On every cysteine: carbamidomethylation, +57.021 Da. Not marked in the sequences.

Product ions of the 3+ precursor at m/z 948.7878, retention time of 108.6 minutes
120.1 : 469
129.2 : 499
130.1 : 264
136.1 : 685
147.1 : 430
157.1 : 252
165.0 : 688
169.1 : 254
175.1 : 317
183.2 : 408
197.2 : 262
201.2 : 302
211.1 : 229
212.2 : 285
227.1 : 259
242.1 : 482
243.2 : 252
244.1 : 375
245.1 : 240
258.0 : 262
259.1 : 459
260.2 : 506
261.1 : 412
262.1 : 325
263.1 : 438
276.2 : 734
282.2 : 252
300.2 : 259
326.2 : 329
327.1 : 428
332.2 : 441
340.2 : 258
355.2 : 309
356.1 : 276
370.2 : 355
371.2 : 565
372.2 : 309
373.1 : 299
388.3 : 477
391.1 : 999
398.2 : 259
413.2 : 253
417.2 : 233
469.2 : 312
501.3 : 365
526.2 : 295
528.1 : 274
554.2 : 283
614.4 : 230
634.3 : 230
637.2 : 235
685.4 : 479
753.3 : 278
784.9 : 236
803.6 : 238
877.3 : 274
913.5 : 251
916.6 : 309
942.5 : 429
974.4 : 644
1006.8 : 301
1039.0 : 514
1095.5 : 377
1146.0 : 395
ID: M(ox)QDYTLEGEEGRDMM(ox)LLDALIQLK, probability 55%; or M(ox)QDYTLEGEEGRDM(ox)MLLDALIQLK, probability 45%
The site of the modification is ambiguous.
Assignments under the best match: 391.1 b3 | 276.2 b2 | 136.1 Y immonium | 974.4 y17++ | 1039.0 y18++ | 260.2 y2 | 242.1 y2-H2O | 685.4 y6 | 388.3 y3 | 259.1 b2-NH3 | 147.1 y1 | 1146.0 y20++ | 1095.5 y19++ | 501.3 y4 | 370.2 y3-H2O | 526.2 a4 or y13+++ | 554.2 b4 | 258.0 b2-H2O | 913.5 y8 | 637.2 b5-H2O | 614.4 y5

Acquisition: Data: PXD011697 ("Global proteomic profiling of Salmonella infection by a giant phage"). Species of origin: Salmonella phage SPN3US. Recorded for this sample: material: cells; medium: M9CA medium with glucose. Peptides were produced with trypsin as the protease. Acquisition was done on Orbitrap Fusion Lumos. Fragments were measured at unit resolution, so match them within 0.5 m/z.